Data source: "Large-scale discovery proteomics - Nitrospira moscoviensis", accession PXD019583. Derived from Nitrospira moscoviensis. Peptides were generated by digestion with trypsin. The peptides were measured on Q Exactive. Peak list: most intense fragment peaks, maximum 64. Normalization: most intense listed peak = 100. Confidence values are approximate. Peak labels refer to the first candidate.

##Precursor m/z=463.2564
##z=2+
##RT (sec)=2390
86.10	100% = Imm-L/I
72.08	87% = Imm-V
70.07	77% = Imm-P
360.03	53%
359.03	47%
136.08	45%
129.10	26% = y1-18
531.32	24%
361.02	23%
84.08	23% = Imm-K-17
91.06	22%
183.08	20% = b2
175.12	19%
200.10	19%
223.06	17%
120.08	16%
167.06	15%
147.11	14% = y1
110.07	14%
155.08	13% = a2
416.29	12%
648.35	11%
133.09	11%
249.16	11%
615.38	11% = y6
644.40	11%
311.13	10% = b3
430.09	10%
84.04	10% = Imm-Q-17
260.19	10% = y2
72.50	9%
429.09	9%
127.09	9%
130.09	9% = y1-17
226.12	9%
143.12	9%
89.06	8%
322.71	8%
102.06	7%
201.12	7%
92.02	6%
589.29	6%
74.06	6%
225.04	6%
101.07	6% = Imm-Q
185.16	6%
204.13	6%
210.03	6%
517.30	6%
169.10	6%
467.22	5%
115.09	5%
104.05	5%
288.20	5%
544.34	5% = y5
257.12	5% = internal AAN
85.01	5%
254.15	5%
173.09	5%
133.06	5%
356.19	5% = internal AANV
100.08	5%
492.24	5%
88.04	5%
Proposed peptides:
  (fo)-GPQAANVLK (tentative)
Observed mass: 924.498 Da